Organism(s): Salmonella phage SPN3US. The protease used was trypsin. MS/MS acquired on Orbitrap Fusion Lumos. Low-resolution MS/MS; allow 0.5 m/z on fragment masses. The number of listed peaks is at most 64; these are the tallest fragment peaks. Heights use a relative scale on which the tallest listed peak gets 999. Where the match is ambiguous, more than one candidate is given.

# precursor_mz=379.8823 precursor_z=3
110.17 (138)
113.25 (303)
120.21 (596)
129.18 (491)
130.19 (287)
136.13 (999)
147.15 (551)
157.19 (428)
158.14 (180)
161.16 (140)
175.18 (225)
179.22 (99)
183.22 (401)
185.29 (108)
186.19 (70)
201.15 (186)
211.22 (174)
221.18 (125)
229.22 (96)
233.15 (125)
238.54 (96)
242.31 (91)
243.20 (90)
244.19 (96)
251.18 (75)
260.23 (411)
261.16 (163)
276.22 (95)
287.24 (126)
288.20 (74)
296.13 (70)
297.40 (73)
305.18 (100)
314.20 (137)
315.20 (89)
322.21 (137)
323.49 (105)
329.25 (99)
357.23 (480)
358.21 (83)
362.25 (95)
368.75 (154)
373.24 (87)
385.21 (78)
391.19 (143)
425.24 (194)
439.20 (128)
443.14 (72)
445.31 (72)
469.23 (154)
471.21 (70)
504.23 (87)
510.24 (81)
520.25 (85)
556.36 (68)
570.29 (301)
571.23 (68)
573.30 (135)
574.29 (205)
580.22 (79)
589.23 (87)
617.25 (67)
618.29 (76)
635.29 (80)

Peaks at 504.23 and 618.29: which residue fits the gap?
For a gap of 114.06, the match is asparagine (N), with residue mass 114.04.

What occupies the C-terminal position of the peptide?
Lysine, K.

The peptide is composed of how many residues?
It contains 9 residues.

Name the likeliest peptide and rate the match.
FKDLNYPLK
Match confidence: 0.99
Alternatives: -

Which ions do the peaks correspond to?
120.21 is F immonium, 129.18 is y1-H2O, 136.13 is Y immonium, 147.15 is y1, 260.23 is y2, 276.22 is b2, 357.23 is y3, 358.21 is y3+i, 373.24 is b3-H2O, 391.19 is b3 or b6(2+), 504.23 is b4, 520.25 is y4, 618.29 is b5

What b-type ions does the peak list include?
b2, b4 and b5.

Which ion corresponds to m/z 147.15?
The peak at m/z 147.15 is y1: the last residue (K), charge 1+.